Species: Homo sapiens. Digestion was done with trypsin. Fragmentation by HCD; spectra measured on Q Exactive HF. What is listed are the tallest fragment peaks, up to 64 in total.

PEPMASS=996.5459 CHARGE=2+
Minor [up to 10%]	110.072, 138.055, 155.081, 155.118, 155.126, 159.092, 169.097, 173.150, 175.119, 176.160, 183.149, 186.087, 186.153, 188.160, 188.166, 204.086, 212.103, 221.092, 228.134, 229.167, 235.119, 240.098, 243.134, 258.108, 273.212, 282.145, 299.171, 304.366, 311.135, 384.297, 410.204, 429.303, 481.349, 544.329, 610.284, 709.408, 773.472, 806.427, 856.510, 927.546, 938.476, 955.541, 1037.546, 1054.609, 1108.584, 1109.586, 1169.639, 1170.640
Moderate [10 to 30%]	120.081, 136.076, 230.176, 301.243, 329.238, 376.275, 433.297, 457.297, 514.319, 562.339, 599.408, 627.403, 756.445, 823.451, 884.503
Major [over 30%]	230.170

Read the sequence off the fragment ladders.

The precursor ion (m/z 996.5459, charge 2+) has a neutral mass of 1991.077 Da.

y series, C-terminal residue first, counted from water plus a proton (19.018):
y1 376.275: +357.257 = K(+229.16)
y2 433.297: +57.022 = G
y3 562.339: +129.042 = E
y4 709.408: +147.069 = F
y5 823.451: +114.043 = N
y6 938.476: +115.025 = D
y7 1037.546: +99.070 = V
y8 1108.584: +71.038 = A
Remainder from the last y ion to MH+: 883.50 = residues left unassigned

b ladder, starting at 1.007 for a proton, read from the N-terminus:
b1 329.238: +328.231 = V with the terminal +229.16
b2 457.297: +128.059 = Q
b3 514.319: +57.022 = G
b4 627.403: +113.084 = L/I
b5 756.445: +129.042 = E
b6 884.503: +128.058 = Q
b7 955.541: +71.038 = A
b8 1054.609: +99.068 = V
b9 1169.639: +115.030 = D

The sequence assigned to this spectrum is [+229.1629]-VQGLEQAVDNFEGK[+229.1629], and its computed mass is 1991.073 Da. The mass differences alone cannot distinguish L from I.

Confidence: high, 99%
Fragment ions:
y1: 376.28
y2: 433.30
y3: 562.34
y4: 709.41
y5: 823.45
y6: 938.48
y7: 1037.55
y8: 1108.58
b1: 329.24
b2: 457.30
b3: 514.32
b4: 627.40
b5: 756.45
b6: 884.50
b7: 955.54
b8: 1054.61
b9: 1169.64
y3-H2O: 544.33
y5-NH3: 806.43
a1: 301.24
a2: 429.30
a4: 599.41
a6: 856.51
a7: 927.55
internal QG: 186.09
internal EQ-H2O: 240.10
internal LE: 243.13
internal EQ: 258.11
internal QGL: 299.17
imm. F: 120.08
intact tag: 230.17
y8 isotope: 1109.59
b9 isotope: 1170.64